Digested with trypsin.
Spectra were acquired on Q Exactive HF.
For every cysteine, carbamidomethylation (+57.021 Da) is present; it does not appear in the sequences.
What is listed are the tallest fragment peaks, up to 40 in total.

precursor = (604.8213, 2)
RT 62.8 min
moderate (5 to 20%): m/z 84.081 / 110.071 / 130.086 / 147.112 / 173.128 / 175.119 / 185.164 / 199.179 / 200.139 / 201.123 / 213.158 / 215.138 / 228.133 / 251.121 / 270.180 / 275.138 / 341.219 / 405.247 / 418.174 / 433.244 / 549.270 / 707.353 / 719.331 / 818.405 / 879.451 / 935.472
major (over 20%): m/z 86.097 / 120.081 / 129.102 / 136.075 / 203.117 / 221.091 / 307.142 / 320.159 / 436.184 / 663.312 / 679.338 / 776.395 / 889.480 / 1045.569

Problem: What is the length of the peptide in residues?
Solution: A total of 10 residues.

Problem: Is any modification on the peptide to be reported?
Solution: Nope.

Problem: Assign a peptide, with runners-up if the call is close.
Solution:
1. YGVLINIECK, probability 0.99

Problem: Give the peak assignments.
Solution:
* 84.081 = immonium K-17
* 86.097 = immonium L/I
* 129.102 = y1-18
* 130.086 = y1-17
* 136.075 = immonium Y
* 147.112 = y1
* 185.164 = internal-VL-28
* 200.139 = internal-IN-28
* 213.158 = internal-VL
* 221.091 = b2
* 228.133 = internal-IN
* 270.180 = internal-GVL
* 307.142 = y2
* 320.159 = b3
* 341.219 = internal-LIN
* 405.247 = a4
* 418.174 = y3-18
* 433.244 = b4
* 436.184 = y3
* 549.270 = y4
* 663.312 = y5
* 776.395 = y6
* 889.480 = y7
* 1045.569 = y9

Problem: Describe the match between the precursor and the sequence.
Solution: Calculation gives m/z 604.8208, hence an error of +0.8 ppm.